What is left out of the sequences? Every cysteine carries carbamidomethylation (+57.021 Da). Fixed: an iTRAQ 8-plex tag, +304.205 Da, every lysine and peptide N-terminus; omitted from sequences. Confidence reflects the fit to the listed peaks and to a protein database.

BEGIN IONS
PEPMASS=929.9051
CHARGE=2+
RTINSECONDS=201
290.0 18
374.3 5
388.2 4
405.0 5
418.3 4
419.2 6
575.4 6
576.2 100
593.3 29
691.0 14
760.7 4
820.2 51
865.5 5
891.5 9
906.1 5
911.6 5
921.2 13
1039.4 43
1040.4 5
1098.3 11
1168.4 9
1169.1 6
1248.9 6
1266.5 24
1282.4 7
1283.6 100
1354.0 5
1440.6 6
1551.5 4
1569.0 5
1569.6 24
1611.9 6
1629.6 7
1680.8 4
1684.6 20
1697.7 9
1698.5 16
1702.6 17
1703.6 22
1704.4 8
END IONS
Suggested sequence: NSSPAYDEDGNDDR
ID confidence: confident, 99%
Modifications: only the fixed ones
Precursor mass error: +2.0 ppm
Intensity explained: 72%
Cleavages seen: 9 of 13
Organism: Saccharomyces cerevisiae
Order taken from the database: P4-A5, Y6-D7, G10-N11
Assignments: 576.2 = y5, 1283.6 = b9, 820.2 = y7, 1039.4 = b7, 593.3 = b3, 1569.6 = b12, 1266.5 = y11 or b9-NH3, 1684.6 = b13, 290.0 = y2, 1098.3 = y9, 1168.4 = b8, 419.2 = b1, 1440.6 = y13, 575.4 = b3-H2O, 405.0 = y3, 1040.4 = b7 13C, 1551.5 = b12-H2O, 388.2 = y3-NH3

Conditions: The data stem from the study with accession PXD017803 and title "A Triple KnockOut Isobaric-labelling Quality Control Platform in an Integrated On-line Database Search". The biological source of the sample is Saccharomyces cerevisiae. Proteolysis was carried out with trypsin. The fragments were produced by CID. The fragment scans are low resolution (about ±0.5 m/z).